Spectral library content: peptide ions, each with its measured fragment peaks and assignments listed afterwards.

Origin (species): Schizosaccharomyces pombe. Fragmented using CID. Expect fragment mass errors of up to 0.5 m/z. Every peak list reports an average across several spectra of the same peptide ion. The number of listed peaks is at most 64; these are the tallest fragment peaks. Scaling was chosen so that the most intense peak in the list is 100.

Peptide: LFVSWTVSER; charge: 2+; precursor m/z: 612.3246
m/z 964.50 I 27 = y8+ M+1
m/z 963.40 I 86 = y8+
m/z 884.30 I 9
m/z 865.50 I 32 = y7+ M+1
m/z 864.40 I 100 = y7+
m/z 833.20 I 9
m/z 815.20 I 10
m/z 806.40 I 6
m/z 793.60 I 8
m/z 780.00 I 4
m/z 778.40 I 11
m/z 777.20 I 45 = y6+
m/z 766.30 I 14
m/z 749.30 I 9
m/z 738.70 I 7
m/z 721.80 I 7
m/z 716.40 I 8 = b6-H2O+
m/z 709.80 I 16
m/z 666.40 I 7
m/z 633.50 I 18
m/z 604.40 I 5
m/z 603.20 I 50 = p-H2O++
m/z 601.90 I 9
m/z 599.80 I 19
m/z 595.00 I 8
m/z 594.20 I 22
m/z 592.40 I 10 = y5+ M+1
m/z 591.30 I 82 = y5+
m/z 586.90 I 9
m/z 585.60 I 59
m/z 581.20 I 28
m/z 578.70 I 9
m/z 577.40 I 16
m/z 576.20 I 17
m/z 564.30 I 10
m/z 561.40 I 7
m/z 558.60 I 6
m/z 511.50 I 6
m/z 506.30 I 6
m/z 502.20 I 4
m/z 496.80 I 6
m/z 491.30 I 5
m/z 489.50 I 21
m/z 482.30 I 6 = y8++
m/z 447.10 I 29 = b4+
m/z 429.40 I 19
m/z 419.20 I 9 = a4+
m/z 414.30 I 5
m/z 411.30 I 8
m/z 403.20 I 6
m/z 401.00 I 5
m/z 396.30 I 5
m/z 391.20 I 39 = y3+
m/z 385.30 I 4
m/z 360.50 I 10
m/z 357.10 I 57
m/z 356.10 I 18
m/z 355.10 I 23
m/z 304.20 I 6 = y2+
m/z 287.10 I 7
m/z 261.10 I 45 = b2+
m/z 249.10 I 10
m/z 233.30 I 19
m/z 221.20 I 15
Confidence: confident

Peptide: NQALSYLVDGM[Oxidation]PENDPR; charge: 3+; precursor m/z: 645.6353
m/z 1208.50 I 26 = b11+
m/z 1190.40 I 10
m/z 1078.60 I 13
m/z 1046.50 I 13 = y9+
m/z 1028.70 I 12
m/z 931.40 I 12 = y8+
m/z 915.60 I 10
m/z 891.70 I 11
m/z 890.50 I 16
m/z 889.30 I 33 = b8+
m/z 874.50 I 14 = y7+
m/z 872.50 I 13
m/z 871.50 I 11
m/z 847.40 I 14
m/z 846.70 I 22
m/z 833.30 I 9
m/z 832.80 I 13
m/z 823.70 I 14
m/z 816.50 I 16
m/z 811.80 I 9
m/z 790.60 I 25
m/z 782.20 I 10
m/z 775.20 I 12
m/z 755.50 I 10
m/z 750.30 I 11
m/z 746.00 I 12
m/z 728.40 I 19 = y6+ M+1
m/z 727.40 I 100 = y6+
m/z 677.40 I 9 = b6+
m/z 637.40 I 10
m/z 636.60 I 63
m/z 635.60 I 16
m/z 633.70 I 19
m/z 633.10 I 21
m/z 631.00 I 18
m/z 630.00 I 18 = y11++
m/z 628.40 I 20
m/z 627.50 I 23
m/z 626.50 I 21
m/z 624.50 I 18
m/z 623.60 I 12
m/z 621.10 I 10
m/z 619.80 I 12
m/z 619.00 I 26
m/z 617.40 I 13
m/z 614.60 I 15
m/z 610.40 I 27
m/z 609.70 I 18
m/z 604.90 I 29 = b11++
m/z 595.70 I 15
m/z 593.30 I 9
m/z 586.80 I 11
m/z 579.30 I 11
m/z 540.30 I 13
m/z 531.40 I 9 = b10++
m/z 523.80 I 19 = y9++
m/z 515.10 I 13
m/z 514.10 I 12 = b5+
m/z 501.30 I 10 = y4+
m/z 456.30 I 28
m/z 445.30 I 12 = b8++
m/z 427.30 I 14 = b4+
m/z 364.20 I 23
m/z 272.20 I 52 = y2+
Confidence: confident

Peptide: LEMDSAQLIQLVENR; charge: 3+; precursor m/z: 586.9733
m/z 1130.50 I 12
m/z 1129.30 I 24
m/z 1001.30 I 24 = b9+
m/z 921.30 I 12
m/z 889.40 I 22 = b8+ M+1
m/z 888.30 I 60 = b8+
m/z 871.50 I 11 = y7+
m/z 775.20 I 20 = b7+
m/z 773.60 I 9
m/z 766.30 I 12
m/z 765.60 I 13
m/z 759.40 I 45 = y6+ M+1
m/z 758.50 I 97 = y6+
m/z 757.10 I 10
m/z 751.60 I 9
m/z 750.00 I 10
m/z 741.50 I 19
m/z 739.90 I 11
m/z 737.00 I 9
m/z 733.50 I 10
m/z 732.40 I 15
m/z 731.20 I 11
m/z 720.40 I 10
m/z 710.70 I 16
m/z 703.10 I 12
m/z 694.20 I 9
m/z 686.50 I 8
m/z 671.50 I 75 = b12++
m/z 668.60 I 8
m/z 648.40 I 9
m/z 634.00 I 13
m/z 631.30 I 8 = y5+ M+1
m/z 630.30 I 42 = y5+
m/z 624.70 I 9
m/z 622.00 I 80 = b11++
m/z 613.30 I 16
m/z 560.50 I 11
m/z 559.20 I 15
m/z 556.90 I 12 = y9++
m/z 556.30 I 13
m/z 552.00 I 21
m/z 534.20 I 9
m/z 524.90 I 22
m/z 523.50 I 34
m/z 518.30 I 18 = y4+ M+1
m/z 517.20 I 100 = y4+
m/z 504.70 I 13
m/z 501.20 I 37 = b9++
m/z 500.20 I 14 = y4-NH3+
m/z 499.30 I 14
m/z 493.00 I 9 = y8++
m/z 488.80 I 11
m/z 487.40 I 9
m/z 470.40 I 11
m/z 444.80 I 15 = b8++
m/z 419.30 I 17 = y3+ M+1
m/z 418.30 I 64 = y3+
m/z 401.20 I 12
m/z 400.20 I 10
m/z 379.70 I 20
m/z 370.80 I 13
m/z 367.30 I 19
m/z 358.10 I 19
m/z 289.20 I 15 = y2+
Confidence: confident

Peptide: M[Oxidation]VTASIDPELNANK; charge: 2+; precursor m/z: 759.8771
m/z 1373.80 I 4
m/z 1372.50 I 5 = b13+
m/z 1273.60 I 16 = y12+ M+1
m/z 1272.60 I 34 = y12+
m/z 1258.40 I 6 = b12+
m/z 1255.60 I 8 = y12-NH3+
m/z 1254.70 I 6 = y12-H2O+
m/z 1187.60 I 6 = b11+
m/z 1172.50 I 12 = y11+ M+1
m/z 1171.50 I 28 = y11+
m/z 1101.50 I 21 = y10+ M+1
m/z 1100.60 I 43 = y10+
m/z 1073.60 I 8 = b10+
m/z 1055.70 I 6
m/z 1037.40 I 4
m/z 1014.60 I 12 = y9+ M+1
m/z 1013.40 I 32 = y9+
m/z 961.40 I 4 = b9+ M+1
m/z 960.50 I 5 = b9+
m/z 931.30 I 7
m/z 902.40 I 6
m/z 901.40 I 25 = y8+ M+1
m/z 900.40 I 100 = y8+
m/z 883.40 I 7 = y8-NH3+
m/z 810.30 I 9
m/z 786.40 I 23 = y7+ M+1
m/z 785.40 I 74 = y7+
m/z 729.30 I 7
m/z 728.20 I 14
m/z 719.40 I 5
m/z 717.20 I 5 = b7-H2O+ M+1
m/z 716.10 I 13 = b7-H2O+
m/z 711.20 I 5
m/z 698.20 I 4
m/z 692.40 I 14
m/z 688.30 I 4 = y6+
m/z 670.30 I 4 = y6-H2O+
m/z 637.10 I 6
m/z 628.00 I 15 = y12-H2O++
m/z 619.30 I 15 = b6+
m/z 601.30 I 16 = b6-H2O+
m/z 591.40 I 8 = a6+
m/z 588.40 I 6
m/z 587.40 I 8
m/z 584.40 I 7
m/z 583.30 I 21
m/z 571.40 I 6
m/z 559.30 I 8 = y5+
m/z 512.40 I 7
m/z 506.20 I 6 = b5+
m/z 488.30 I 9 = b5-H2O+
m/z 487.40 I 4
m/z 482.40 I 4
m/z 472.20 I 5
m/z 470.30 I 5
m/z 446.30 I 16 = y4+
m/z 429.30 I 4 = y4-NH3+
m/z 419.10 I 5 = b4+
m/z 402.30 I 4 = b4-H2O+ M+1
m/z 401.30 I 14 = b4-H2O+
m/z 348.10 I 8 = b3+
m/z 332.30 I 4 = y3+
m/z 330.20 I 8 = b3-H2O+
m/z 247.00 I 9 = b2+
Confidence: confident